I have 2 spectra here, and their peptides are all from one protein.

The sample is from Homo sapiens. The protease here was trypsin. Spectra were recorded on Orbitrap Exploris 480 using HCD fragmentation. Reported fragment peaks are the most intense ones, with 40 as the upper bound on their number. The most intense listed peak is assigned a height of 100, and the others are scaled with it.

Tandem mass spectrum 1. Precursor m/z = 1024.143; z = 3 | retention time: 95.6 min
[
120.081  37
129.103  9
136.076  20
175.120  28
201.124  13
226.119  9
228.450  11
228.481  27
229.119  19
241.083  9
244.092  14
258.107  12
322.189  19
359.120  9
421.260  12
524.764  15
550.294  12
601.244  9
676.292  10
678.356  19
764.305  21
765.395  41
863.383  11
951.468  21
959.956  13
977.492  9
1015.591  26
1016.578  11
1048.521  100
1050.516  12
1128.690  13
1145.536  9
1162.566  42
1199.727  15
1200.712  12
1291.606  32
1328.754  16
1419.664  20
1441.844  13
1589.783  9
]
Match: VEEENYVLDQDFGLQENPWSQEVFR
Probability: 99%
Peak assignments:
imm. F 120.081
imm. Y 136.076
y1 175.120
a2 201.124
b2 229.119
int(EN) 244.092
int(QE) 258.107
y2 322.189
int(DQD) 359.120
y3 421.260
y8++ 524.764
y4 550.294
b5 601.244
y5 678.356
b6 764.305
y6 765.395
b7 863.383
y7 951.468
y8 1048.521
y9-NH3 1145.536
y9 1162.566
y10 1291.606
y11 1419.664
y13 1589.783

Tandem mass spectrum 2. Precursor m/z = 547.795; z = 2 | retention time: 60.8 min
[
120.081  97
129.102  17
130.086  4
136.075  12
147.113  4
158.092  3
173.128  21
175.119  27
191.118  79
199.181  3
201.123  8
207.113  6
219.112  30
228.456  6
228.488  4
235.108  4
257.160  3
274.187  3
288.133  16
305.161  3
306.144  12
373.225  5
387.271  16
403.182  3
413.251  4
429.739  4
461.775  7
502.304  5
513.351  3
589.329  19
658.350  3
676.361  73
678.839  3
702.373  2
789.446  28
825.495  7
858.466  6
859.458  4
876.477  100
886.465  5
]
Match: AFSLSSDLVR
Probability: 99%
Peak assignments:
imm. F 120.081
y1-NH3 158.092
int(SL-CO) 173.128
y1 175.119
a2 191.118
int(SL) 201.123
int(FS-CO) 207.113
b2 219.112
int(FS) 235.108
y2-NH3 257.160
y2 274.187
b3-H2O 288.133
b3 306.144
y3 387.271
int(LSSD) 403.182
y8-H2O++ 429.739
y5 589.329
y6-H2O 658.350
y6 676.361
y7 789.446
y8-H2O 858.466
y8-NH3 859.458
y8 876.477

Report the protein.
Zinc finger and SCAN domain-containing protein 30 (ZSCAN30, Q86W11).

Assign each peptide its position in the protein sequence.
VEEENYVLDQDFGLQENPWSQEVFR (24-48), AFSLSSDLVR (337-346).

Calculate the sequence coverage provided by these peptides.
7% of the sequence (35 out of 494 residues).